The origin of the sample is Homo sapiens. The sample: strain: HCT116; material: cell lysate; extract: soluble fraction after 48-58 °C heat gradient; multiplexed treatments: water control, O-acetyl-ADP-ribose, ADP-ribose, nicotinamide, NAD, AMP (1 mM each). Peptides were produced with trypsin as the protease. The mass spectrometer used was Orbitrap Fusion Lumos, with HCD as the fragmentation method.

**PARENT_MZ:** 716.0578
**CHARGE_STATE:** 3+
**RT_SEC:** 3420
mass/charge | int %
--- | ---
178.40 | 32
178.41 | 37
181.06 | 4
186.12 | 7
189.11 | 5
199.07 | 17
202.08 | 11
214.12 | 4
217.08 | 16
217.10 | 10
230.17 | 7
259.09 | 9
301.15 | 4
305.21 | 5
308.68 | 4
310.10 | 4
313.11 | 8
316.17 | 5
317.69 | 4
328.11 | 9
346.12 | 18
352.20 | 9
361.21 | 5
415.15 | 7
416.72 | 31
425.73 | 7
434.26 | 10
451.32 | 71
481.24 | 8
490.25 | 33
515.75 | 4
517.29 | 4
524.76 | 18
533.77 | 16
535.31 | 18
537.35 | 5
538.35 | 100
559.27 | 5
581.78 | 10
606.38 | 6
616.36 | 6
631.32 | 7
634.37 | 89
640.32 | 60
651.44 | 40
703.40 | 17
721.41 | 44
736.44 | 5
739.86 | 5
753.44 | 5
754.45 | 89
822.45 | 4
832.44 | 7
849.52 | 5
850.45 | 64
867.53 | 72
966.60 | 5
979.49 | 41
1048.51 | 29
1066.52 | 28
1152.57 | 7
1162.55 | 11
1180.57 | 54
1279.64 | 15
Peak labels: 451.32 [y1 +K(+304.21)], 538.35 [y2 +S], 651.44 [y3 +L], 754.45 [y4 +C], 867.53 [y5 +L], 966.60 [y6 +V], 434.26 [b1 +(+304.21)-E], 535.31 [b2 +T], 634.37 [b3 +V], 721.41 [b4 +S], 850.45 [b5 +E], 979.49 [b6 +E], 1066.52 [b7 +S], 1180.57 [b8 +N], 1279.64 [b9 +V], 736.44 [y4-H2O], 849.52 [y5-H2O], 517.29 [b2-H2O], 616.36 [b3-H2O], 703.40 [b4-H2O], 832.44 [b5-H2O], 1048.51 [b7-H2O], 1162.55 [b8-H2O], 606.38 [a3], 822.45 [a5], 1152.57 [a8], 186.12 [internal NV-CO], 189.11 [internal LC-CO], 199.07 [internal SE-H2O], 202.08 [internal SN], 214.12 [internal NV], 217.08 [internal SE], 217.10 [internal LC], 259.09 [internal EE], 301.15 [internal SNV], 316.17 [internal VLC], 328.11 [internal SEE-H2O], 346.12 [internal SEE], 305.21 [cleaved tag]
Possible peptides:
1) (+304.21)-ETVSEESNVLCLSK(+304.21) | almost certain, 99%
Formula: C79[13C]14H158N18[15N]4O32S
Calculated mass: 2145.1484 Da
Precursor mass error: +1.5 ppm
Intensity explained: 74%
Cleavages seen: 13 of 13
Source protein: Elongation factor 2 (EEF2, P13639)
Taxon: Homo sapiens